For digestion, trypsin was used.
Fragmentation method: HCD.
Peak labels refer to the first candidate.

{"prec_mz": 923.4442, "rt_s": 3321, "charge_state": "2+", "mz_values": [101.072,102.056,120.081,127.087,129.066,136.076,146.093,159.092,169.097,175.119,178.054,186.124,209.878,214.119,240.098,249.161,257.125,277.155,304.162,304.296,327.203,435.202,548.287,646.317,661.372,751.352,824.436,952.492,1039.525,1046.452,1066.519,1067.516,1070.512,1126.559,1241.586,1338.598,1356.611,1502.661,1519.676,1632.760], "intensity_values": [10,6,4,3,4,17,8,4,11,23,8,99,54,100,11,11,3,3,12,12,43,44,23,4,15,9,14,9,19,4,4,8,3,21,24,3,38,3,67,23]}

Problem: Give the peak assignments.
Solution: y1 175.12, y2 304.16, y3 435.20, y4 548.29, y5 661.37, y6 824.44, y7 952.49, y8 1039.53, y9 1126.56, y10 1241.59, y11 1356.61, y12 1519.68, y13 1632.76, b2 214.12, b3 327.20, y11-H2O 1338.60, y12-NH3 1502.66, a2 186.12, IY-CO internal 249.16, IY internal 277.16, Q immonium 101.07, E immonium 102.06, Y immonium 136.08

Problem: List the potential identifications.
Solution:
1. NVIYDDSSQYLIMER, 0.99

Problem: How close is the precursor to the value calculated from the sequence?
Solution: Calculation gives m/z 923.4380, hence an error of +6.7 ppm.

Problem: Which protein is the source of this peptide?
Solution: Zinc finger protein 140 (ZNF140, P52738), residues 92 to 106.